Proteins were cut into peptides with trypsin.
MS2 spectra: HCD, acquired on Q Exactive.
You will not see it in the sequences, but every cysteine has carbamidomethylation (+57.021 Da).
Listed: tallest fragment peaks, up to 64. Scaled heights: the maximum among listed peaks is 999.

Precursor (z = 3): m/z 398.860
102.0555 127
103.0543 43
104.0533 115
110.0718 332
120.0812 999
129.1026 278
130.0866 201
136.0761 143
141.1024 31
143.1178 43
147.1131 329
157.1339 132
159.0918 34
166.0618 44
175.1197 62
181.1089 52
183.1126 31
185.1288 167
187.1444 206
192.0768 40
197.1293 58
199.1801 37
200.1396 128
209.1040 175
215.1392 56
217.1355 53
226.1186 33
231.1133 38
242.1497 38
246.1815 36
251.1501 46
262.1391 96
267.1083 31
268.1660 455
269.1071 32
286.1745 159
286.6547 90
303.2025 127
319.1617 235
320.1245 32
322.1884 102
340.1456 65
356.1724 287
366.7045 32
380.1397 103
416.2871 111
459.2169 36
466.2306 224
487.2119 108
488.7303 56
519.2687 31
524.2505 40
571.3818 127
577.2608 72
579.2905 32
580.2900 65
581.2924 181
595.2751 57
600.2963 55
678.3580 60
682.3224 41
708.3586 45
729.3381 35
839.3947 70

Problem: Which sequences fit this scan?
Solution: FAHMLEFGDK (0.99)

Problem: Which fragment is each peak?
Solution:
m/z 147.1131: y(1)
m/z 262.1391: y(2)
m/z 319.1617: y(3)
m/z 466.2306: y(4)
m/z 595.2751: y(5)
m/z 708.3586: y(6)
m/z 839.3947: y(7)
m/z 488.7303: y(8)^2+
m/z 524.2505: y(9)^2+
m/z 356.1724: b(3)
m/z 487.2119: b(4)
m/z 600.2963: b(5)
m/z 729.3381: b(6)
m/z 129.1026: y(1)-H2O
m/z 130.0866: y(1)-NH3
m/z 577.2608: y(5)-H2O
m/z 459.2169: a(4)
m/z 181.1089: internal AH-CO
m/z 209.1040: internal AH
m/z 269.1071: internal HM
m/z 320.1245: internal FGD
m/z 340.1456: internal AHM
m/z 102.0555: imm(E)
m/z 104.0533: imm(M)
m/z 110.0718: imm(H)
m/z 120.0812: imm(F)
Likely interfering peptide: LAHLENVIGVK, 3+, precursor 398.24. Ions: b(2) 185.1288, y(2) 246.1815, y(3) 303.2025, b(3) 322.1884, y(4) 416.2871, b(6) 678.3580